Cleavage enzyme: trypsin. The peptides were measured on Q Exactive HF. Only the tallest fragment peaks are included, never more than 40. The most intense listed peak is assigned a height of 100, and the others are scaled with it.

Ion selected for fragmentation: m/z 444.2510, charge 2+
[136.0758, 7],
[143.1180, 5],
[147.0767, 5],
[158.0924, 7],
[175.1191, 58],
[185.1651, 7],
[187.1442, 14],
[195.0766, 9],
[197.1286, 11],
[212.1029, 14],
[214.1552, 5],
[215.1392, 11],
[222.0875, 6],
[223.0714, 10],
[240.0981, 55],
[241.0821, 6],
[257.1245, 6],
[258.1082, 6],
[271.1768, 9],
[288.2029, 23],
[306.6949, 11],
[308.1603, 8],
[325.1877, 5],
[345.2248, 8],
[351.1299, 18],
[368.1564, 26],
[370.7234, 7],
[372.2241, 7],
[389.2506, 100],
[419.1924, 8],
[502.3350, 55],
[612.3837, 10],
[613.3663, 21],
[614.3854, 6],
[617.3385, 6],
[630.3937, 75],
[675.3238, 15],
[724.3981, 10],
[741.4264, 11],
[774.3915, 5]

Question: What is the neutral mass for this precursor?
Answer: From (m/z − 1.00728) × 2 we get 886.487 Da.

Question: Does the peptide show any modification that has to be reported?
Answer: No, none to report.

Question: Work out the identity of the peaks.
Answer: 389.2506: y3+; 630.3937: y5+; 175.1191: y1+; 240.0981: b2-H2O+; 502.3350: y4+; 368.1564: b3-H2O+; 288.2029: y2+; 613.3663: y5-NH3+; 187.1442: internal-IT-CO; 741.4264: y6-NH3+; 197.1286: internal-IT-H2O; 306.6949: y5-H2O++; 215.1392: internal-IT; 612.3837: y5-H2O+; 271.1768: y2-NH3+; 370.7234: y6-H2O++; 372.2241: y3-NH3+; 158.0924: y1-NH3+; 258.1082: b2+; 257.1245: internal-QQ; 241.0821: b2-NH3+

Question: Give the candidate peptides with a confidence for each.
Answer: EQQITIR
Reliability: very high

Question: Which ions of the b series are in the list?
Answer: b2.

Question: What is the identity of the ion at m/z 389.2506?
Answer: At m/z 389.2506: y3+, corresponding to the last 3 residues (TIR), charge 1+.

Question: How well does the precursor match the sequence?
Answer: Computed m/z 444.2509, giving +0.2 ppm error.